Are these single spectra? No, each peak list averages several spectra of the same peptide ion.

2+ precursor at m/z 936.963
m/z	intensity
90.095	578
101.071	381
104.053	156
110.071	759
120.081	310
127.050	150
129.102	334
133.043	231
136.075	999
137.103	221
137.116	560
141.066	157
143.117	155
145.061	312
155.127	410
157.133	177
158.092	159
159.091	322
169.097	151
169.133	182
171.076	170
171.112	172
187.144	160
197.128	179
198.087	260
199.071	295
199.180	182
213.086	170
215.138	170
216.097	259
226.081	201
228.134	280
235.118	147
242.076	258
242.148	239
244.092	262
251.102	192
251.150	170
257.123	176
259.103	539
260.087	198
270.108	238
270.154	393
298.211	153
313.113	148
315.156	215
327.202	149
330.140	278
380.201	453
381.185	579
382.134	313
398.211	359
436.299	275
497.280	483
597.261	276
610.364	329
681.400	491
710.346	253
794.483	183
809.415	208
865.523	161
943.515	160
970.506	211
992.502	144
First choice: SGNANTDYNAAIALVQDK[Label:13C(6)15N(2)], 99%
PTMs: a heavy SILAC label on K18
Share of listed intensity explained: 45%
Bond coverage: 11 of 17
Protein: Cell division coordinator CpoB (cpoB, P45955)
Stretches of unproven order: S1-G2, N5-A10
Peaks accounted for: 101.071 = imm(Q) | 127.050 = b2-H2O | 136.075 = imm(Y) | 137.116 = y1-H2O | 145.061 = b2 | 155.127 = y1 | 242.076 = b3-NH3 | 257.123 = int. NAA | 259.103 = b3 | 270.154 = y2 | 298.211 = int. IAL | 313.113 = b4-NH3 | 327.202 = int. AAIA | 330.140 = b4 | 380.201 = y3-H2O | 381.185 = y3-NH3 | 398.211 = y3 | 497.280 = y4 | 610.364 = y5 | 681.400 = y6 | 794.483 = y7 | 865.523 = y8

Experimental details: Taxon: Escherichia coli. The fragmentation method was HCD.